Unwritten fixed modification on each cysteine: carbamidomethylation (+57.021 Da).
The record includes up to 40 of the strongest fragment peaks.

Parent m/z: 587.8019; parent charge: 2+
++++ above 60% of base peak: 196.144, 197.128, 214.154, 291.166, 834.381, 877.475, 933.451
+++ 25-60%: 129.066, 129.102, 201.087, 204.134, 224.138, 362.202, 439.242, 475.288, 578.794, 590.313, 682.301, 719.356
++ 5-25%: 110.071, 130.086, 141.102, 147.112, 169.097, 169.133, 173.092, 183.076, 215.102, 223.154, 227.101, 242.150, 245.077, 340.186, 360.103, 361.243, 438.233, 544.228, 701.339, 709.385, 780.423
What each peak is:
129.102 → y1-H2O
130.086 → y1-NH3
147.112 → y1
204.134 → y2
214.154 → a2
215.102 → internal VD
224.138 → b2-H2O
242.150 → b2
245.077 → internal DE
291.166 → y3
360.103 → internal DED
362.202 → y4
438.233 → b4-H2O
475.288 → y5
578.794 → p-H2O++
590.313 → y6
682.301 → b6-H2O
701.339 → y7-H2O
719.356 → y7
834.381 → y8
933.451 → y9
Interpretation: QIVDEDLASGK
Estimated probability: 0.99
Mods: none | Calculated monoisotopic mass: 1173.5877 Da | Precursor mass error: +1.3 ppm | Intensity explained: 60% | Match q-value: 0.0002 | Order taken from the database: Q1-I2

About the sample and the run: The peptides come from proteins digested with trypsin. Fragmentation was carried out by HCD, with Q Exactive as the instrument.